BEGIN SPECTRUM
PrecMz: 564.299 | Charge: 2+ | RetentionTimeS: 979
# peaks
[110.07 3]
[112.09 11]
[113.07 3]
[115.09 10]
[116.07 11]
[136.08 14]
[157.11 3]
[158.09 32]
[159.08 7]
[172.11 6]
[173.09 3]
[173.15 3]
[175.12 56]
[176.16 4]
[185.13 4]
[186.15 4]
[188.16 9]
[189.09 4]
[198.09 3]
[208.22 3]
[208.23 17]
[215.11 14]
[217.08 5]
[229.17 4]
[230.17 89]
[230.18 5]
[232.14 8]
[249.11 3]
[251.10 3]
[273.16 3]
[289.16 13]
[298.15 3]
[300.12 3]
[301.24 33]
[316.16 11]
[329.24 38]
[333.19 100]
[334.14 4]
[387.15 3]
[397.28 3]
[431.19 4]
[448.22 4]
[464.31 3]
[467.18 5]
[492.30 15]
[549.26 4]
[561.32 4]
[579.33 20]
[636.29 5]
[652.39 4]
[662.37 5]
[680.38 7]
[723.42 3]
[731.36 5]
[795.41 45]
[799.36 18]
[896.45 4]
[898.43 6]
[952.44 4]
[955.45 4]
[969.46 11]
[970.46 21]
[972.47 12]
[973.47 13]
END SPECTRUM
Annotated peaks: y1 +R (175.12) | y2 +G (232.14) | y3 +T (333.19) | y4 +D (448.22) | y5 +T (549.26) | y6 +S (636.29) | y7 +Y (799.36) | b1 +[TMT6plex]-V (329.24) | b2 +Y (492.30) | b3 +S (579.33) | b4 +T (680.38) | b5 +D (795.41) | b6 +T (896.45) | y1-H2O (157.11) | y1-NH3 (158.09) | y2-NH3 (215.11) | y3-NH3 (316.16) | y4-NH3 (431.19) | b3-H2O (561.32) | b4-H2O (662.37) | a1 (301.24) | a2 (464.31) | a4 (652.39) | internal-TG (159.08) | internal-ST (189.09) | internal-TD (217.08) | internal-YS (251.10) | internal-YSTD (467.18) | immonium R-NH3 (112.09) | immonium Y (136.08) | intact tag (230.17)
Best match: [TMT6plex]-VYSTDTGR
How sure: 0.99
Modified residues: a TMT 6/10/11-plex tag on the N-terminus
Theoretical neutral mass: 1126.5821 Da
Matched intensity: 74%
Bonds covered: 7 of 7
Protein: Lipopolysaccharide-responsive and beige-like anchor protein (LRBA, P50851)
Position in protein: 2622-2629
Taxon: Homo sapiens

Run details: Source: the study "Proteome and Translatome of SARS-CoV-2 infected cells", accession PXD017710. The sample was sourced from Homo sapiens. Sample details: run type: fraction series; material: cells; fraction: 2. Cleavage enzyme: trypsin. Instrument: Q Exactive HF (fragmentation by HCD).